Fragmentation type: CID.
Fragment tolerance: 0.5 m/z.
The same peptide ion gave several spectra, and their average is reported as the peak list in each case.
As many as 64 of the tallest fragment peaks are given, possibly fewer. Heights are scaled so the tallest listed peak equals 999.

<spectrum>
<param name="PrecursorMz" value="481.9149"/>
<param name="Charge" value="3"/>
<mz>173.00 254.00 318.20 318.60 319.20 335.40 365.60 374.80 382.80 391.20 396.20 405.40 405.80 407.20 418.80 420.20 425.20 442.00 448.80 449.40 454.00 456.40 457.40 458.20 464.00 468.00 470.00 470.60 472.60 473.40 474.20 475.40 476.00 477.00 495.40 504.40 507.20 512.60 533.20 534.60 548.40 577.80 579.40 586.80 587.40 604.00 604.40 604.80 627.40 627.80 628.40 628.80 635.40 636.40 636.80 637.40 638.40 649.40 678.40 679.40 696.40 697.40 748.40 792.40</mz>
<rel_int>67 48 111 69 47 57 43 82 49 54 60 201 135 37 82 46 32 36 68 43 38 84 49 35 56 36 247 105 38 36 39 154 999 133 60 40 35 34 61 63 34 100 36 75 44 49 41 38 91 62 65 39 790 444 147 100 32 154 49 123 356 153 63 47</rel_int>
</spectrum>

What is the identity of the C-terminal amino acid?
The residue is lysine (K).

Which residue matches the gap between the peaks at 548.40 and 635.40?
A gap of 87.00 fits serine (S), residue mass 87.03.

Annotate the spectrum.
y3 +C(+57.02)IK 420.20, y4 +Q 548.40, y5 +S 635.40, y5++ 318.20, y6 +L 748.40, y6++ 374.80, y7++ +Y 456.40, y9++ +FN 586.80, y10++ +V 636.80, b2 +AT 173.00, b5 +VFN 533.20, b6 +Y 696.40, b7++ +L 405.40, b11++ 649.40, y9-H2O++ 577.80, y10-H2O++ 627.40, precursor-H2O+++ 476.00, b6 M+1 697.40

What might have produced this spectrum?
ATVFNYLSQC(+57.02)IK, 0.99